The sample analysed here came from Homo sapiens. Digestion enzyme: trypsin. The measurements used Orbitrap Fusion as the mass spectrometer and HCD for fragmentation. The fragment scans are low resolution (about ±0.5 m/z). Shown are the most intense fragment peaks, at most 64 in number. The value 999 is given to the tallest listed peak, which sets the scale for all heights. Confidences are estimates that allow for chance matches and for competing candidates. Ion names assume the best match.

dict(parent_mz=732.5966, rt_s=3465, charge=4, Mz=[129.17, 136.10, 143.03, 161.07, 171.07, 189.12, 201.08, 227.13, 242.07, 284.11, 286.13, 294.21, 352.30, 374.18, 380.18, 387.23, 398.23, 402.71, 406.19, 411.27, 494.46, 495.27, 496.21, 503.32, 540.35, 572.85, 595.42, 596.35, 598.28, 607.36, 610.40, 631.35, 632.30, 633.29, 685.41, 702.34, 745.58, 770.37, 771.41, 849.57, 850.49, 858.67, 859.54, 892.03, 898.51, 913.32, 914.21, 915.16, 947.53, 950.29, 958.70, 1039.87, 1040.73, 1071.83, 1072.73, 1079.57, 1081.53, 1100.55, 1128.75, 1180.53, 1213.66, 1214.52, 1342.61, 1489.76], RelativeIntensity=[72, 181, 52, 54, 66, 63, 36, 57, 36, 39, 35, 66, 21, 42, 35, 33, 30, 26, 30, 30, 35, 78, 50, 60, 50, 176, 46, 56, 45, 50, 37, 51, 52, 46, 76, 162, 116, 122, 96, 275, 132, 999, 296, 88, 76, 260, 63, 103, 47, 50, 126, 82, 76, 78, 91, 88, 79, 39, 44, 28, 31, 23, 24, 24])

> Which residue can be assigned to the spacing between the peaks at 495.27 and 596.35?
The distance between the peaks is 101.08, which fits the residue mass of threonine (T), 101.05.

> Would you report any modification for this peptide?
Nope.

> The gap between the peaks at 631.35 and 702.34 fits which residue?
Subtraction gives 70.99, which matches the residue mass of alanine (A) (71.04).

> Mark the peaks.
284.11 -> y2 +HK, 398.23 -> y3 +N, 495.27 -> y4 +P, 596.35 -> y5 +T, 770.37 -> y7 +SS, 898.51 -> y8 +K, 1213.66 -> y10 +EW, 1342.61 -> y11 +E, 1489.76 -> y12 +F, 745.58 -> y12 2+, 858.67 -> y14 2+ +PE, 572.85 -> y14 3+, 915.16 -> y15 2+ +L, 958.70 -> y16 2+ +S, 1039.87 -> y17 2+ +Y, 631.35 -> b5, 702.34 -> b6 +A, 1079.57 -> b17 2+, 129.17 -> y1-H2O, 380.18 -> y3-H2O, 685.41 -> b6-NH3, 1081.53 -> b9-H2O, 913.32 -> b15-H2O 2+, 136.10 -> Imm-Y

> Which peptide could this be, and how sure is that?
NKQEMAFYSLPEFEEWKSSTPNHK (confidence 99%)

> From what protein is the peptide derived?
DNA topoisomerase 2-alpha (TOP2A, P11388), residues 583 to 606.

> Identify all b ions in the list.
b5, b6 and b17.

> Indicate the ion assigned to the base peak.
It is y14 2+ at m/z 858.67: the last 14 residues (PEFEEWKSSTPNHK), charge 2+.